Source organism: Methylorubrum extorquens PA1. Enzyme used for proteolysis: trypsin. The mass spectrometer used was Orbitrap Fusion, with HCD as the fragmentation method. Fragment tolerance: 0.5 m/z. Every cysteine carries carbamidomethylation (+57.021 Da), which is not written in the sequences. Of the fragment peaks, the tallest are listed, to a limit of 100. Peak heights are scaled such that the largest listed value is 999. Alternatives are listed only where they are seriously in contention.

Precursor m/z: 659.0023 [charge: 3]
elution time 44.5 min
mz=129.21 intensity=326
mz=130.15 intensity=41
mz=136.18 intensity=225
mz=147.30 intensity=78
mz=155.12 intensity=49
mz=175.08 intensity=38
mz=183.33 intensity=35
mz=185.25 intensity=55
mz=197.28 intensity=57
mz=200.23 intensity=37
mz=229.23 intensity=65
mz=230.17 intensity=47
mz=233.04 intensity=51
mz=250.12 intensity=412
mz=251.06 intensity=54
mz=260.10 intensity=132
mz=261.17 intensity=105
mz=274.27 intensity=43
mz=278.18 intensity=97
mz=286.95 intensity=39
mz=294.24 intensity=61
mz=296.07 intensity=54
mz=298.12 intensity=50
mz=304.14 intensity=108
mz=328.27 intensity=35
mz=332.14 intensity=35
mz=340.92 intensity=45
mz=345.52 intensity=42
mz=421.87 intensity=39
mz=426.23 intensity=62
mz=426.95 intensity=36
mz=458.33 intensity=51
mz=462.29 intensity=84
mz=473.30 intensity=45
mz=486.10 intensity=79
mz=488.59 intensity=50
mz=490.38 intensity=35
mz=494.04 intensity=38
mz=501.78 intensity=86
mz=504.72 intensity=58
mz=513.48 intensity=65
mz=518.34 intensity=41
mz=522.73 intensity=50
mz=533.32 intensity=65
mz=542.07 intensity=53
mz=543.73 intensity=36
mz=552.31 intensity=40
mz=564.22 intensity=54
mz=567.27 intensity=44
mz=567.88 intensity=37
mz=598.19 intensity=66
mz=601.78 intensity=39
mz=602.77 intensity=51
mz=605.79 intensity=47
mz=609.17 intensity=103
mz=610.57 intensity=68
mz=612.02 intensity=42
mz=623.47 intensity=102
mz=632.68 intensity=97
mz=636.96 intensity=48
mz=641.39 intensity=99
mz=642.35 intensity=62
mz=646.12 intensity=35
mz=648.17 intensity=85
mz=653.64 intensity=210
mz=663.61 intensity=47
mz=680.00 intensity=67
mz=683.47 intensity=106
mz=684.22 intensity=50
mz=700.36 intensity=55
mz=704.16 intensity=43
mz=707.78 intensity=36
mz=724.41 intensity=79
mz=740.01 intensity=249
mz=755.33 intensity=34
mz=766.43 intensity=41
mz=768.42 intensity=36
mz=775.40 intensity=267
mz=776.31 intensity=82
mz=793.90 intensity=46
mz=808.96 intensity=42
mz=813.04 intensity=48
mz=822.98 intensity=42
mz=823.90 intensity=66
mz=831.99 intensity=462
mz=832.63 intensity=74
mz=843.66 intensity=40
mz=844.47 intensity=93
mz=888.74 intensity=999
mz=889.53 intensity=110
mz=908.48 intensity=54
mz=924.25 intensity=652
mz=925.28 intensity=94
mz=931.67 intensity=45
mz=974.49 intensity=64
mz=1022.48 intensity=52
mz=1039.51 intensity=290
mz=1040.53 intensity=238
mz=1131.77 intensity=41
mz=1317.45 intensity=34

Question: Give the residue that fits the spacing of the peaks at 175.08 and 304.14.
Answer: That is a gap of 129.06, so it matches glutamate (E) (residue mass 129.04).

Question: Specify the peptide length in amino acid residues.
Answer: 17 residues in total.

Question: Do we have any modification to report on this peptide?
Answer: No reportable modification.

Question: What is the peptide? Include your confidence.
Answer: KALLAIANDESREMEER [99%]

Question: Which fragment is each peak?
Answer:
| m/z | ion |
|---|---|
| 175.08 | y1 |
| 200.23 | b2 |
| 304.14 | y2 |
| 426.23 | b4 |
| 533.32 | y8^2 |
| 564.22 | y4 |
| 648.17 | y10^2 |
| 683.47 | y11^2 |
| 740.01 | y12^2 |
| 775.40 | y13^2 |
| 831.99 | y14^2 |
| 888.74 | y15^2 |
| 924.25 | y16^2 |
| 1039.51 | b10 |
| 1040.53 | b10 M+1 |